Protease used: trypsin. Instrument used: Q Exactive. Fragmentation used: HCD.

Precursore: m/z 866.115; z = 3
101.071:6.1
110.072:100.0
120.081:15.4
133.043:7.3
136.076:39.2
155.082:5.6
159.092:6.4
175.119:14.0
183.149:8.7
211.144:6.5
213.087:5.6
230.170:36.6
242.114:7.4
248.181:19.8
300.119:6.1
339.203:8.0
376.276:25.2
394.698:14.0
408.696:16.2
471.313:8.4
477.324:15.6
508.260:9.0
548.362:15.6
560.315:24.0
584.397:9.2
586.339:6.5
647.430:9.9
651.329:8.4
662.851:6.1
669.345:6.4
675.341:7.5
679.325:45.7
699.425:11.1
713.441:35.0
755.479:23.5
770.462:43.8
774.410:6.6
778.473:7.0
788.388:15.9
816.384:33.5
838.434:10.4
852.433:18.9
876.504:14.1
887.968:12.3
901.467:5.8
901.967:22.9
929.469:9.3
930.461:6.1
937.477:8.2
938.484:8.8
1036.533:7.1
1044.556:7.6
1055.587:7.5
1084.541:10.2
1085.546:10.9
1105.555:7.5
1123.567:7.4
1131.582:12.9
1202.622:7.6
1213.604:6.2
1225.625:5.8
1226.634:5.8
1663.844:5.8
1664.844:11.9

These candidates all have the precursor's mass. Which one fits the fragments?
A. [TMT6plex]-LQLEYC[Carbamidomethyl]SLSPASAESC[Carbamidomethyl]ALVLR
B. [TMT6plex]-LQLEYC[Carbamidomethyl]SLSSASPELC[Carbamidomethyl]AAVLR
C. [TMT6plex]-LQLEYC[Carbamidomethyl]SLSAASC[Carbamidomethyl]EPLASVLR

Final answer: C, [TMT6plex]-LQLEYC[Carbamidomethyl]SLSAASC[Carbamidomethyl]EPLASVLR. Matched b and y fragment ions: 8 for A, 7 for B and 11 for C.

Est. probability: 99%
Labelled peaks:
- 101.071: imm(Q)
- 133.043: imm(C(cam))
- 136.076: imm(Y)
- 175.119: y1
- 230.170: tag ion
- 471.313: b2
- 584.397: b3
- 713.441: b4
- 755.479: y7
- 876.504: b5
- 1036.533: b6
- 1044.556: y9
- 1105.555: b7-H2O
- 1123.567: b7
- 1131.582: y10
- 1202.622: y11